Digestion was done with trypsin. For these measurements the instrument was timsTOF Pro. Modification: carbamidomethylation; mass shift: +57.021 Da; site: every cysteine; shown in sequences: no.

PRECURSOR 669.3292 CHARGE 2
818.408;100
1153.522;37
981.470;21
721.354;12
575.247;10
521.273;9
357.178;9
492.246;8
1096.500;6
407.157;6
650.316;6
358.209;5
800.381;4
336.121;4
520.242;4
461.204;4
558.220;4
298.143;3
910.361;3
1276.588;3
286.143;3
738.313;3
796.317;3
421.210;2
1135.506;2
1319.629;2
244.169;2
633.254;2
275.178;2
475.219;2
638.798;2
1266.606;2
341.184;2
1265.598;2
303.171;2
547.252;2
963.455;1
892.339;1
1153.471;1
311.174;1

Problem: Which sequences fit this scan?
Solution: AIGDYPAEYNPK, probability 99%

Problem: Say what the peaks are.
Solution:
- 818.408: y(7)
- 1153.522: y(10)
- 981.470: y(8)
- 721.354: y(6)
- 575.247: internal-PAEYN
- 521.273: y(4)
- 357.178: b(4)
- 492.246: a(5)
- 1096.500: y(9)
- 407.157: internal-EYN
- 650.316: y(5)
- 358.209: y(3)
- 336.121: internal-GDY
- 520.242: b(5)
- 461.204: internal-YPAE
- 298.143: internal-PAE
- 286.143: internal-IGD
- 1135.506: y(10)-18
- 244.169: y(2)
- 1266.606: y(11)
- 341.184: y(3)-17
- 963.455: y(8)-18

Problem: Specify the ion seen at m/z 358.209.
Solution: The peak at m/z 358.209 comes from y(3), that is, the last 3 residues (NPK), charge 1+.